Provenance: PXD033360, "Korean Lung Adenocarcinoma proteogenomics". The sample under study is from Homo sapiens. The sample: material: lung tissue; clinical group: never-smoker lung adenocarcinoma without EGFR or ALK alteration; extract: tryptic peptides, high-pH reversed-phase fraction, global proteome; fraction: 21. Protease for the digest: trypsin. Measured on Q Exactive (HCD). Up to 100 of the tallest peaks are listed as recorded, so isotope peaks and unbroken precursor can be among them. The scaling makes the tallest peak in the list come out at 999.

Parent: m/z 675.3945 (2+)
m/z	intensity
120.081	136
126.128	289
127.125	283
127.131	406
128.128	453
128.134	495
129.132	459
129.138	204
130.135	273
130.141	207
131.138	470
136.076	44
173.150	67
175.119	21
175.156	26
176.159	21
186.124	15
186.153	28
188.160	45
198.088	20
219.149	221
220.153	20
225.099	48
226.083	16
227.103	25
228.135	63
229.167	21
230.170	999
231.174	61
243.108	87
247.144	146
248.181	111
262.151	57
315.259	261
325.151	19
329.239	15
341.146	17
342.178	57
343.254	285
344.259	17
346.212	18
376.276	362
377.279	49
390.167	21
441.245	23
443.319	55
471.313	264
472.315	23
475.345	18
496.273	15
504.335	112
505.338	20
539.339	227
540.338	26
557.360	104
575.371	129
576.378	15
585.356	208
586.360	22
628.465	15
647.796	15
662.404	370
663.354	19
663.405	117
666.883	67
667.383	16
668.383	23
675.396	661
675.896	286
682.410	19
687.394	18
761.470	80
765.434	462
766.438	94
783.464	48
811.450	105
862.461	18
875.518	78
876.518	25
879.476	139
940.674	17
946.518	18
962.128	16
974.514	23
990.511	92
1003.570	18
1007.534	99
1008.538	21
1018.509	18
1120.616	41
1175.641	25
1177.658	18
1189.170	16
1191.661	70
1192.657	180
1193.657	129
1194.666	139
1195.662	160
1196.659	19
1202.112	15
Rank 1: (tmt)-IQNPEYK(tmt) (high, 99%)
Calculated mass: 1348.7756 Da
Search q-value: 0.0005
Protein: Calreticulin (CALR, P27797)
Location: 266-272
Precursor neutral mass: 1348.774 Da
Stretches of unproven order: none
Ion assignments: 376.276: y1, 539.339: y2, 668.383: y3, 765.434: y4, 879.476: y5, 1007.534: y6, 343.254: b1, 471.313: b2, 585.356: b3, 682.410: b4, 811.450: b5, 974.514: b6, 990.511: y6-NH3, 315.259: a1, 443.319: a2, 557.360: a3, 946.518: a6, 666.883: prec-NH3²⁺, 675.396: prec²⁺, 227.103: internal PE, 243.108: internal QN, 341.146: internal NPE, 390.167: internal PEY, 136.076: Imm-Y, 230.170: whole tag, 126.128: reporter, 127.125: reporter, 127.131: reporter, 128.128: reporter, 128.134: reporter, 129.132: reporter, 129.138: reporter, 130.135: reporter, 130.141: reporter, 131.138: reporter, 231.174: whole tag 13C, 344.259: b1 13C, 377.279: y1 13C, 472.315: b2 13C, 540.338: y2 13C, 586.360: b3 13C, 667.383: prec-NH3²⁺ 13C, 675.896: prec²⁺ 13C, 766.438: y4 13C, 1008.538: y6 13C